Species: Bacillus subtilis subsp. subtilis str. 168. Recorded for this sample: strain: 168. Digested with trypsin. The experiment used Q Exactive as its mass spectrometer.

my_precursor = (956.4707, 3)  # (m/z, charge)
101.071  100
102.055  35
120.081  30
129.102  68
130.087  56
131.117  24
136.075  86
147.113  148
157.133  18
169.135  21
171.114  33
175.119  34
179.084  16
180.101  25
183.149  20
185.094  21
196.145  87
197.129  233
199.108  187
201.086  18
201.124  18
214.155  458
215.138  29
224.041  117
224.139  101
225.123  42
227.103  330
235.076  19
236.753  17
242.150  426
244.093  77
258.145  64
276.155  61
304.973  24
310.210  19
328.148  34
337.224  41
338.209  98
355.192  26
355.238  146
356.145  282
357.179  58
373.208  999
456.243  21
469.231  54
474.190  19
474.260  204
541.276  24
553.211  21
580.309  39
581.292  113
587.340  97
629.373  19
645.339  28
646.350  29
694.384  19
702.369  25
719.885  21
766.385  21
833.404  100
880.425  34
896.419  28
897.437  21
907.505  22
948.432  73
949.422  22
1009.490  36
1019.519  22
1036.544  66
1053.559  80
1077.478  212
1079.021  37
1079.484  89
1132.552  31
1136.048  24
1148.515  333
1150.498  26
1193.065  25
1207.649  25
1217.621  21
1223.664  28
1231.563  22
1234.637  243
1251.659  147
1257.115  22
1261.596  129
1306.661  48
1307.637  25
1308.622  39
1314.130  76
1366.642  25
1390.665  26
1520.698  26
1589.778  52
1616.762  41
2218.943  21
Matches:
1) QLLQDLGREPTPEEIAEDMDLTPEK, very strong, 99%
Modifications: none; Formula: C122H199N31O46S; Theoretical neutral mass: 2866.3906 Da; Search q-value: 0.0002; Protein's organism: Bacillus subtilis; Observed mass: 2866.390 Da
Annotation: a1 = 101.07, imm. E = 102.06, y1-H2O = 129.10, y1-NH3 = 130.09, y1 = 147.11, internal-LG = 171.11, internal-LT-H2O = 197.13, internal-PT = 199.11, internal-AE = 201.09, a2 = 214.16, internal-LT = 215.14, b2-H2O = 224.14, b2-NH3 = 225.12, internal-EP = 227.10, b2 = 242.15, internal-QD = 244.09, y2-H2O = 258.15, y2 = 276.16, internal-EPT = 328.15, b3-H2O = 337.22, b3-NH3 = 338.21, y3-H2O = 355.19, b3 = 355.24, internal-PEE = 356.15, internal-LQD = 357.18, y3 = 373.21, y4-H2O = 456.24, internal-PEEI = 469.23, y4 = 474.26, b5-H2O = 580.31, b5-NH3 = 581.29, y5 = 587.34, b6-NH3 = 694.38, y6 = 702.37, y7 = 833.40, b8-NH3 = 907.51, y8 = 948.43, b18-NH3 2+ = 1009.49, b9-NH3 = 1036.54, b9 = 1053.56, y9 = 1077.48, y19 2+ = 1079.02, y10 = 1148.52, y21 2+ = 1193.07, b11-NH3 = 1234.64, b11 = 1251.66, y11 = 1261.60, b14-NH3 = 1589.78, y14 = 1616.76